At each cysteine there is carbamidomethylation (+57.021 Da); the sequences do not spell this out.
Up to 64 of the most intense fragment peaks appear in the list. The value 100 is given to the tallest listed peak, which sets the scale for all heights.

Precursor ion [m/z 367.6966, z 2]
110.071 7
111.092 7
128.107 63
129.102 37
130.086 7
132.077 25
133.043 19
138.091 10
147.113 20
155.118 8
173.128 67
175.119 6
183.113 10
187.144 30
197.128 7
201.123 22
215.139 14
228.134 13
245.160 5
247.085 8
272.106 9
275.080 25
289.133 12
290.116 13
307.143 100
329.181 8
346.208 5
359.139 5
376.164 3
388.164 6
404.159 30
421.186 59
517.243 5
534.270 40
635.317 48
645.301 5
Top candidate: SLAGVCK
How sure: 95%
Modified residues: only the fixed ones
Elemental formula: C30H55N9O10S
Theoretical neutral mass: 733.3793 Da
Mass error: -0.8 ppm
Bonds covered: 4 of 6
Observed mass: 733.379 Da
Assigned peaks:
y1-H2O: 129.102
y1-NH3: 130.086
imm(C(cam)): 133.043
y1: 147.113
a2: 173.128
b2-H2O: 183.113
b2: 201.123
internal AGV: 228.134
y2-H2O: 289.133
y2-NH3: 290.116
y2: 307.143
b4: 329.181
internal AGVC: 388.164
y5-NH3: 517.243
y5: 534.270

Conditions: The proteins underwent trypsin digestion.